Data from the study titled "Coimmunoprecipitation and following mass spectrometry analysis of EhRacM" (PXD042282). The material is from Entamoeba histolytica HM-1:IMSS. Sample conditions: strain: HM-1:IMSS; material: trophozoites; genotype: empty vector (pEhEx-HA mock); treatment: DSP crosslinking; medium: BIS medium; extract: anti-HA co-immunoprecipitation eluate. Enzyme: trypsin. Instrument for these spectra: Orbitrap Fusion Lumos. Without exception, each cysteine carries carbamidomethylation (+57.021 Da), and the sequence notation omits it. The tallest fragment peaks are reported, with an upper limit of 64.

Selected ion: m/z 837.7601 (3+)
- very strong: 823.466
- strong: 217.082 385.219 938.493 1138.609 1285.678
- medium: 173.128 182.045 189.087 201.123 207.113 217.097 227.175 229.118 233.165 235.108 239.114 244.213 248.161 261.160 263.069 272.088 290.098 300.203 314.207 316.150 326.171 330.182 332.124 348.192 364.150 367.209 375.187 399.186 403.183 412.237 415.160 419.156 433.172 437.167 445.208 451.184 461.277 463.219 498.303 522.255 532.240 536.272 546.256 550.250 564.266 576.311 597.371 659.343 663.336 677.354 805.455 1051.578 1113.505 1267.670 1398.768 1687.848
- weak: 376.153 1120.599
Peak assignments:
m/z 823.466: y7
m/z 1285.678: y11
m/z 938.493: y8
m/z 1138.609: y10
m/z 217.082: b2
m/z 385.219: y3
m/z 235.108: int. FS
m/z 498.303: y4
m/z 433.172: b4-H2O
m/z 330.182: int. FSL-H2O
m/z 1051.578: y9
m/z 437.167: int. FSSD
m/z 201.123: int. SL
m/z 189.087: a2
m/z 364.150: b3
m/z 677.354: b6
m/z 233.165: int. LF-CO
m/z 290.098: int. SSD
m/z 412.237: y7²⁺
m/z 173.128: int. SL-CO
m/z 546.256: b5-H2O
m/z 659.343: b6-H2O
m/z 316.150: int. SDI
m/z 564.266: b5
m/z 261.160: int. LF
m/z 805.455: y7-H2O
m/z 248.161: y2
m/z 207.113: int. FS-CO
m/z 348.192: int. FSL
m/z 576.311: int. PEVLH
m/z 463.219: int. DFSL
m/z 597.371: y5
m/z 403.183: int. SSDI
m/z 1398.768: y12
m/z 451.184: b4
m/z 367.209: y3-H2O
m/z 1687.848: y15
m/z 314.207: int. SLL
m/z 217.097: int. FS-H2O
m/z 536.272: a5
m/z 1267.670: y11-H2O
m/z 326.171: int. IDP
m/z 229.118: int. DI
m/z 227.175: int. LL
m/z 1113.505: b10
m/z 461.277: int. FSLL
m/z 239.114: int. HT
m/z 272.088: int. SSD-H2O
m/z 1120.599: y10-H2O
Interpretation: TDFSLLFSSDIFSIDPEVLHTK
Probability: 99%
PTMs: none
Intensity explained: 85%
Bond coverage: 16 of 21
Organism: Entamoeba histolytica
Neutral mass: 2510.258 Da
Stretches of unproven order: T1-D2, S8-D10, P16-E17, T21-K22